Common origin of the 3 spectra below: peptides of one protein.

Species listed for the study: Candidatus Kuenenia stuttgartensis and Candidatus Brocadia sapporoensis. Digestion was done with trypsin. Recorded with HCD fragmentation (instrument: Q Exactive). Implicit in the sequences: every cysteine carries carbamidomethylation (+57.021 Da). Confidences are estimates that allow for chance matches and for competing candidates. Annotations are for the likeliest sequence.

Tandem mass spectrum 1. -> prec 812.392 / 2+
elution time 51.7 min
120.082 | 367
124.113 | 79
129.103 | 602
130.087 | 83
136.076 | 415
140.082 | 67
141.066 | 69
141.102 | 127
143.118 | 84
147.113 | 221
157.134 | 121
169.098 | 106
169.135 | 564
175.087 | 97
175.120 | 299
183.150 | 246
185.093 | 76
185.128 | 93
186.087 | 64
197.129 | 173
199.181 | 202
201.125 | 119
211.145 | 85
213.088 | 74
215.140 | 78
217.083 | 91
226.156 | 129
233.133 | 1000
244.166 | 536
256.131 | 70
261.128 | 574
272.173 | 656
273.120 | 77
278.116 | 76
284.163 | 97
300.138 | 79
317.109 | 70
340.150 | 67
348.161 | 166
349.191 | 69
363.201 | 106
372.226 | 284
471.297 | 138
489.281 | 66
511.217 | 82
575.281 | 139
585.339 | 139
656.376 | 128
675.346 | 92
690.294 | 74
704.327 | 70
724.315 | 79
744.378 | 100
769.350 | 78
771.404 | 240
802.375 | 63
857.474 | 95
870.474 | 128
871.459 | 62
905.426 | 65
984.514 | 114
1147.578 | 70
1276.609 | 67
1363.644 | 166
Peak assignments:
147.11,y1
244.17,y2
372.23,y4
471.30,y5
585.34,y6
656.38,y7
771.40,y8
870.47,y9
984.51,y10
1147.58,y11
1363.64,y13
261.13,b2
348.16,b3
129.10,y1-18
130.09,y1-17
226.16,y2-18
197.13,b2-64
284.16,b3-64
233.13,a2
141.10,internal AP-28
169.10,internal AP
186.09,internal AN
201.13,internal LS
217.08,internal SE
278.12,internal YN
136.08,imm(Y)
Candidates, best first:
- M[Oxidation]LSEYNVDANVGAPK: 0.99

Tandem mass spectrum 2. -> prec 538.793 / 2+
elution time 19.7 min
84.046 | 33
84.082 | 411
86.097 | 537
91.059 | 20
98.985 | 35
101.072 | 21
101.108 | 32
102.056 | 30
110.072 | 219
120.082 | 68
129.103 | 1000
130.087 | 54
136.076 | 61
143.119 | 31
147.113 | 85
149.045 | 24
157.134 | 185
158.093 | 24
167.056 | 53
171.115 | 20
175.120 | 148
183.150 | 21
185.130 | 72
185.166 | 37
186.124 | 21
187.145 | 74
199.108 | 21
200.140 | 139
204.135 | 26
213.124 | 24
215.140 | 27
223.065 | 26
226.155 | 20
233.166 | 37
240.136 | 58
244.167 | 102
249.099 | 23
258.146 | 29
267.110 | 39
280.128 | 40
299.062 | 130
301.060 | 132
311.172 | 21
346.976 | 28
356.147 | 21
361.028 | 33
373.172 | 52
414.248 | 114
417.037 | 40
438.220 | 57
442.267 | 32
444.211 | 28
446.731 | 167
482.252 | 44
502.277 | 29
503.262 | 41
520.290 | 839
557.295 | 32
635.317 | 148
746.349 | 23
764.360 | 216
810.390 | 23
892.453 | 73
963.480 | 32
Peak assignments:
175.12,y1
520.29,y4
635.32,y5
764.36,y6
892.45,y7
446.73,y7^2+
482.25,y8^2+
185.13,b2
442.27,b4
557.30,b5
158.09,y1-17
502.28,y4-18
503.26,y4-17
746.35,y6-18
438.22,y7-17^2+
213.12,b4-17^2+
157.13,a2
171.12,internal PT-28
199.11,internal PT
200.14,internal AK
240.14,internal KE-18
258.15,internal KE
373.17,internal KED
444.21,internal AKED
84.05,imm(E-18)
84.08,imm(K-17)
86.10,imm(L/I)
101.11,imm(K)
102.06,imm(E)
120.08,imm(F)
Candidates, best first:
- LAKEDPTFR: 0.99

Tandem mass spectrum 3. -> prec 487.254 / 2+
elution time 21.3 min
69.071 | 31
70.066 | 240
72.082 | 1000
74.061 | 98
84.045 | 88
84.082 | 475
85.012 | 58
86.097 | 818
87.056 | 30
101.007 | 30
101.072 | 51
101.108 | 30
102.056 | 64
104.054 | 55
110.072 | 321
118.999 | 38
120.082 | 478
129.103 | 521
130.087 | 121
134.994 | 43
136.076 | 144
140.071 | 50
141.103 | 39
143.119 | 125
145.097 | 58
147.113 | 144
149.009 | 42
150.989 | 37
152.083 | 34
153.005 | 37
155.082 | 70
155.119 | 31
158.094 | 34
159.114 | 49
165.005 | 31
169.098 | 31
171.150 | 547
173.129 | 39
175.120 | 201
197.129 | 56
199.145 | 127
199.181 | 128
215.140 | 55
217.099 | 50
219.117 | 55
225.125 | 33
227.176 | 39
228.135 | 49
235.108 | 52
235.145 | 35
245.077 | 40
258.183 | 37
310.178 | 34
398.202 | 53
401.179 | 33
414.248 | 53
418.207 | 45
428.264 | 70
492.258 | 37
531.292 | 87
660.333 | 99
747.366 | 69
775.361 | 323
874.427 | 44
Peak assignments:
175.12,y1
418.21,y3
531.29,y4
660.33,y5
775.36,y6
874.43,y7
199.15,b2
158.09,y1-17
401.18,y3-17
171.15,a2
228.14,internal IN
245.08,internal DE
72.08,imm(V)
84.05,imm(E-18)
86.10,imm(L/I)
87.06,imm(N)
102.06,imm(E)
Candidates, best first:
- VVDEINER: 0.99

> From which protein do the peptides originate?
Elongation factor G (fusA, Q1Q141, Kuenenia stuttgartiensis).

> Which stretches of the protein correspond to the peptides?
VVDEINER (143-150), LAKEDPTFR (427-435), MLSEYNVDANVGAPK (462-476).

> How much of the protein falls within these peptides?
32 of its 685 residues (5%).